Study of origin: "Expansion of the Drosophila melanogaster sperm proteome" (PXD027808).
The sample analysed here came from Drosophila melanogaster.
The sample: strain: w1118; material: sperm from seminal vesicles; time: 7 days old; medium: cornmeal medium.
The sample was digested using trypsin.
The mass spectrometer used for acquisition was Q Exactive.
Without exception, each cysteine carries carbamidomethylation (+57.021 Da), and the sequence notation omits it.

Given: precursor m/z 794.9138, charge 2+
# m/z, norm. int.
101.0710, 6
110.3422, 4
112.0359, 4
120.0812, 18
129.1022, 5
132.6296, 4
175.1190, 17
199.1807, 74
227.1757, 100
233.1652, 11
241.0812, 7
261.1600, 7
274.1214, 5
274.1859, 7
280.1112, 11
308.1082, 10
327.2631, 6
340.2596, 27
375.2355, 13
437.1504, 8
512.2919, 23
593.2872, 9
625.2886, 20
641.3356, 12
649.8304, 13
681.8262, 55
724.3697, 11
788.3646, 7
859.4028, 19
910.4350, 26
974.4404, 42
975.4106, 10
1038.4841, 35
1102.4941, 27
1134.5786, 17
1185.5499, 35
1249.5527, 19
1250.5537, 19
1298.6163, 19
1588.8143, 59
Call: LILFQDAM[Oxidation]EHTVR (prob. 99%)
Formula: C70H113N19O21S
Error: +3.2 ppm
Bond coverage: 11 of 12
Protein: Dynein heavy chain at 16F (Dhc16F, Q9VWZ3)
Location: 2354-2366
Protein's organism: Drosophila melanogaster
Annotated peaks: imm. Q = 101.0710, imm. F = 120.0812, y1 = 175.1190, a2 = 199.1807, b2 = 227.1757, internal LF-CO = 233.1652, internal LF = 261.1600, y2 = 274.1859, b3 = 340.2596, y3 = 375.2355, y4 = 512.2919, y10-CH4SO^2+ = 593.2872, y10^2+ = 625.2886, y5 = 641.3356, y11-CH4SO^2+ = 649.8304, y11^2+ = 681.8262, y6-CH4SO = 724.3697, y6 = 788.3646, y7 = 859.4028, y8-CH4SO = 910.4350, y8 = 974.4404, y9 = 1102.4941, y10 = 1249.5527, y10 iso1 = 1250.5537, b11-NH3 = 1298.6163, precursor = 1588.8143